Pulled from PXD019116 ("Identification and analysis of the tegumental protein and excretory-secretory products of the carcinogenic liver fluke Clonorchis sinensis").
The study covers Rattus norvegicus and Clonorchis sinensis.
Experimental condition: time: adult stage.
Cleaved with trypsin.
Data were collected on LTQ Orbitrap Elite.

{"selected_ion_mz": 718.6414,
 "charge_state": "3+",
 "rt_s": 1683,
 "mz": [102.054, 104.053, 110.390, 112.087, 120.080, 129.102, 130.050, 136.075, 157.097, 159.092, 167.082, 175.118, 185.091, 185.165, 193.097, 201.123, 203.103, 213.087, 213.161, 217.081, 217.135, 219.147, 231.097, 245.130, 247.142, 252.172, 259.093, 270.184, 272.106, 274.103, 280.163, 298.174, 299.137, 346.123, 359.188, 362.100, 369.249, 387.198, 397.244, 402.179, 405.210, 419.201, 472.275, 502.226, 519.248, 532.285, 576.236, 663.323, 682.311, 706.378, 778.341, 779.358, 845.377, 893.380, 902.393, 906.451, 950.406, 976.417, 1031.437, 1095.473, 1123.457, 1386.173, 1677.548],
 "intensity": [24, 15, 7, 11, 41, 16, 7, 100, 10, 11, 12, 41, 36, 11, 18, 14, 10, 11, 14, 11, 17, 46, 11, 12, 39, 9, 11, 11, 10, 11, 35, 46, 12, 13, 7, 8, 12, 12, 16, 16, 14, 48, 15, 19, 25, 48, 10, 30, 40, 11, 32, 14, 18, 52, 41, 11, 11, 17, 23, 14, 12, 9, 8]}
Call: RFDLMDDTEEGYYNTER, probability 99%
Precursor mass error: +0.7 ppm
Matched intensity: 59%
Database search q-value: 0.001
Precursor neutral mass: 2152.902 Da
Fragment annotation: 102.054 [imm(E)]; 104.053 [imm(M)]; 112.087 [imm(R-NH3)]; 120.080 [imm(F)]; 136.075 [imm(Y)]; 175.118 [y1]; 203.103 [int(TE-CO)]; 213.087 [int(TE-H2O)]; 217.081 [int(DT)]; 217.135 [int(LM-CO)]; 231.097 [int(TE)]; 245.130 [int(LM)]; 259.093 [int(EE)]; 346.123 [int(DTE)]; 362.100 [int(MDD)]; 387.198 [y3-H2O]; 402.179 [b3-NH3]; 405.210 [y3]; 419.201 [b3]; 502.226 [y4-NH3]; 519.248 [y4]; 532.285 [b4]; 663.323 [b5]; 682.311 [y5]; 845.377 [y6]; 893.380 [b7]; 902.393 [y7]; 976.417 [b8-H2O]; 1031.437 [y8]; 1095.473 [a9]; 1123.457 [b9]